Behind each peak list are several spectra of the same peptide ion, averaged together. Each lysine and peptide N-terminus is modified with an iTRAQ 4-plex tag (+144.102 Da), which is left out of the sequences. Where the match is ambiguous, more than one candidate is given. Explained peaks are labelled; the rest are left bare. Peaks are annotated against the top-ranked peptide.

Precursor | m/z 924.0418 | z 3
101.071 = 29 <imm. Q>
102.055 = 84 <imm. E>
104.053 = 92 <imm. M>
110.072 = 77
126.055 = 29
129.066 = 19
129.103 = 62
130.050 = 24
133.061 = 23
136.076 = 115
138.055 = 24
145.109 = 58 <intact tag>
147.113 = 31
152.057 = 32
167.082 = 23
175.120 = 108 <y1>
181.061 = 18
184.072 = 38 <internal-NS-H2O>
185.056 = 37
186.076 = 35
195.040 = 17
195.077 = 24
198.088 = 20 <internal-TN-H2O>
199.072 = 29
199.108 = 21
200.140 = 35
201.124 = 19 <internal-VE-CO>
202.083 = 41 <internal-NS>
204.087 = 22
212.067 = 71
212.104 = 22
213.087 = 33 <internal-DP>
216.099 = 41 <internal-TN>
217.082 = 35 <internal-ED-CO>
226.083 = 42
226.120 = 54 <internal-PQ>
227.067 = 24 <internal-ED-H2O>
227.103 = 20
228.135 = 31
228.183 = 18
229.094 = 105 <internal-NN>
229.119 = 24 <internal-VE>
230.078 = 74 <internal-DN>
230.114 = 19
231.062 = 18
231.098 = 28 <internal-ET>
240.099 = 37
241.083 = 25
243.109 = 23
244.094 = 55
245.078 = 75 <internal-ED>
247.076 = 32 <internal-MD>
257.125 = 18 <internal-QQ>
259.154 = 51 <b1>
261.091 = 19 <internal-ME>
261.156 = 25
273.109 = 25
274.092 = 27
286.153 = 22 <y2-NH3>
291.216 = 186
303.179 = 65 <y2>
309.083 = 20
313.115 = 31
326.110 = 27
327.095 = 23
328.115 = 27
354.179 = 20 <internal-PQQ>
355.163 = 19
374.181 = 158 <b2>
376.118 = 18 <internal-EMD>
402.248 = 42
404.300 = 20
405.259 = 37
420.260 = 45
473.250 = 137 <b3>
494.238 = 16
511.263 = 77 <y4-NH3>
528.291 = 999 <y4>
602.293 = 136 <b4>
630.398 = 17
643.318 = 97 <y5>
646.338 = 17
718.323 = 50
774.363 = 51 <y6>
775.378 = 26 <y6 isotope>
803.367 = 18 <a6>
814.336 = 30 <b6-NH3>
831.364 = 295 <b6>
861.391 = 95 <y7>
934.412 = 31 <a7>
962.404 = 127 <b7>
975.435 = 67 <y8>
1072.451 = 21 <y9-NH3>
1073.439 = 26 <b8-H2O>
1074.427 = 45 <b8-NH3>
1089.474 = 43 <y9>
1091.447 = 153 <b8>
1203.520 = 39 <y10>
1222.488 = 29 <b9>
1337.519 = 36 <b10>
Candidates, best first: {"NDVEDNMEMDETNNNSMDPQQR": 0.99}
Calculated monoisotopic mass: 2769.1034 Da | Bonds covered: 18 of 21 | Residues the ladder does not order: D5-N6, E11-T12, P19-Q20

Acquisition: The sample analysed here came from Plasmodium falciparum. Peptide fragmentation: HCD.